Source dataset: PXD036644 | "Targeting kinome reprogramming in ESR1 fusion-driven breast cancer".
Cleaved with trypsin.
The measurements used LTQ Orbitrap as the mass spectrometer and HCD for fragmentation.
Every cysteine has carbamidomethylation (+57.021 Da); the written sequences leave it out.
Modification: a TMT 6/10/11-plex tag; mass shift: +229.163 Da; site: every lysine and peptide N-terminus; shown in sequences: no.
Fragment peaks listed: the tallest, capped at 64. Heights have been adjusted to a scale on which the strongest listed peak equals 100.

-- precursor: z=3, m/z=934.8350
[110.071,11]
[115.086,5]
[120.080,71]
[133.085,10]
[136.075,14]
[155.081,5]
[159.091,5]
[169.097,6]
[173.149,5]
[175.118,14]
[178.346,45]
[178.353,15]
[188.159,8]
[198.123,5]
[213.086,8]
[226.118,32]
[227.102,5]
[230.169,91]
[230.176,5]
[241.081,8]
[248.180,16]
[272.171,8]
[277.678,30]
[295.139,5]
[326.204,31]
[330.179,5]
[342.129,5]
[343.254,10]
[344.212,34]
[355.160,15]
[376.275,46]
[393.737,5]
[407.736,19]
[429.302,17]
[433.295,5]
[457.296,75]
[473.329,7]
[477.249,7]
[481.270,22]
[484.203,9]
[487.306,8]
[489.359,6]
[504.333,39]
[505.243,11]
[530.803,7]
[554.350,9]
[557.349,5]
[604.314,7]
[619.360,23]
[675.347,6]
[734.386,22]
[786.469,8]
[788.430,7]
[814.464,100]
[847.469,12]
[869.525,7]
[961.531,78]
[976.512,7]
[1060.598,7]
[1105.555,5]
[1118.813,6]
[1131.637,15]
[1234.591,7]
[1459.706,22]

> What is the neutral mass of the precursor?
With 1.00728 as the proton mass, (m/z − 1.00728) × 3 = 2801.483 Da.

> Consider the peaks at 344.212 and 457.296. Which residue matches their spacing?
Here the gap is 113.084, a match for leucine or isoleucine (L/I) with its residue mass of 113.084.

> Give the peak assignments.
- 376.275: y1+ +K
- 504.333: y2+ +Q
- 619.360: y3+ +D
- 734.386: y4+ +D
- 847.469: y5+ +L
- 976.512: y6+ +E
- 1105.555: y7+ +E
- 1234.591: y8+ +E
- 1459.706: y10+ +PQ
- 344.212: b1+ +N
- 457.296: b2+ +I
- 554.350: b3+ +P
- 814.464: b5+ +PY
- 961.531: b6+ +F
- 1060.598: b7+ +V
- 1131.637: b8+ +A
- 487.306: y2-NH3+
- 429.302: a2+
- 786.469: a5+
- 198.123: PQ-CO internal
- 226.118: PQ internal
- 355.160: PQE internal
- 484.203: PQEE internal
- 505.243: PPYF internal
- 604.314: PPYFV internal
- 675.347: PPYFVA internal
- 120.080: imm(F)
- 136.075: imm(Y)
- 230.169: cleaved tag

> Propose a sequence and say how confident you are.
NIPPYFVALVPQEEELDDQK
Confidence: almost certain
Lower-ranked matches: none in contention

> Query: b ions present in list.
b1, b2, b3, b5, b6, b7 and b8.

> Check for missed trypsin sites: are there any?
The peptide contains none.

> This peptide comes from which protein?
X-ray repair cross-complementing protein 6 (XRCC6, P12956, Homo sapiens), residues 405 to 424.

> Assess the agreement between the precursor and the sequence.
m/z (calc) = 934.8370; error = -2.2 ppm.